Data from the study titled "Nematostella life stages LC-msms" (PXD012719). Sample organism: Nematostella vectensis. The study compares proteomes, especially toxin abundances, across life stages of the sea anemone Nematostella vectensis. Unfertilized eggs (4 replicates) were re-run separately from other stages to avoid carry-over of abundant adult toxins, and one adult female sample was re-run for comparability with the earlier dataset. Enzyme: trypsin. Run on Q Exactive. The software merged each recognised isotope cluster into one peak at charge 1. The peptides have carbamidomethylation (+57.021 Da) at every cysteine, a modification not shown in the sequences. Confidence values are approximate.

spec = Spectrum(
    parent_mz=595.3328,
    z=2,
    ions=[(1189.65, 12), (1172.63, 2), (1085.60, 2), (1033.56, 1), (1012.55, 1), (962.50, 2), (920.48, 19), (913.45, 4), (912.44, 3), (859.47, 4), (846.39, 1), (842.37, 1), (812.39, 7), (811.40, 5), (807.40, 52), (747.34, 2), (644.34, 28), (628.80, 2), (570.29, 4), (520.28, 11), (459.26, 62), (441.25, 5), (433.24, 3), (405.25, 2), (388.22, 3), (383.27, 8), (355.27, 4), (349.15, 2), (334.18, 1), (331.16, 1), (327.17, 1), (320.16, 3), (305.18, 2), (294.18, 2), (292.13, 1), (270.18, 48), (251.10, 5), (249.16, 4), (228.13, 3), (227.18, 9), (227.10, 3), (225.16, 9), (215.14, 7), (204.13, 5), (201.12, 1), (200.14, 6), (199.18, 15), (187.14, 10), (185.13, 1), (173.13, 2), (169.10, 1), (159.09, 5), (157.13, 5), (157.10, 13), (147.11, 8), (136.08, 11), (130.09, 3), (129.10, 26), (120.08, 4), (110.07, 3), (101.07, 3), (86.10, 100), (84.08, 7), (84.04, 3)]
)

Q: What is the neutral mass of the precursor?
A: Multiplying (m/z − 1.00728) by 2 gives a neutral mass of 1188.651 Da.

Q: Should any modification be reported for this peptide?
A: No, nothing to report.

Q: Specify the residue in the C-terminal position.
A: It is lysine (K).

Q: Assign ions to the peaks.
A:
imm Q-NH3: 84.04
imm K-NH3: 84.08
imm L/I: 86.10
imm Q: 101.07
a2: 129.10
y1-NH3: 130.09
imm Y: 136.08
y1: 147.11
b2: 157.10
IL-CO internal: 199.18
y2: 204.13
IL internal: 227.18
b3: 270.18
y3: 305.18
LYG internal: 334.18
YGQ internal: 349.15
a4: 355.27
b4: 383.27
y5-H2O: 441.25
y5: 459.26
y6-NH3: 570.29
y7: 644.34
y8: 807.40
y9: 920.48
y10: 1033.56
precursor: 1189.65

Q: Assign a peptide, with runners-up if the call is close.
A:
1) GVILYGQPGTGK [99%]